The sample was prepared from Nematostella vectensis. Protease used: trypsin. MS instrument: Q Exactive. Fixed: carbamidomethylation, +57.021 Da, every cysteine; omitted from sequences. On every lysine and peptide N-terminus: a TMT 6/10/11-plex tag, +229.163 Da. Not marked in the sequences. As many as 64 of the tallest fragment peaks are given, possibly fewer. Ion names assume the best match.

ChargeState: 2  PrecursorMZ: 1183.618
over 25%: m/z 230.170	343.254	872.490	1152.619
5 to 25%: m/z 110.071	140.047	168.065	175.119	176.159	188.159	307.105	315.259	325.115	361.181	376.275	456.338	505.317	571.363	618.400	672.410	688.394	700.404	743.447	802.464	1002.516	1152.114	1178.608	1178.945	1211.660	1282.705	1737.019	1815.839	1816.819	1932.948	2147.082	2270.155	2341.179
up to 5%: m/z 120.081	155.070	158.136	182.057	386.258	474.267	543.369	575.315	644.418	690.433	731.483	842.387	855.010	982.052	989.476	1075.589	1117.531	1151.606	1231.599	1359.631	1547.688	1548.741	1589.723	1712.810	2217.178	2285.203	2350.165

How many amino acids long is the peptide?
Its length is 15 residues.

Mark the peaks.
376.275 y1, 505.317 y2, 618.400 y3, 731.483 y4, 343.254 b1, 456.338 b2, 571.363 b3, 700.404 b4, 989.476 b6, 1231.599 b8, 315.259 a1, 543.369 a3, 672.410 a4, 1151.606 precursor-CH4SO²⁺, 230.170 whole tag

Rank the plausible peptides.
IIDEECIEM[+15.9949]EQIIEK
Est. probability: 99%

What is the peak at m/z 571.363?
The identity of the m/z 571.363 peak is b3: the first 3 residues (IID), charge 1+.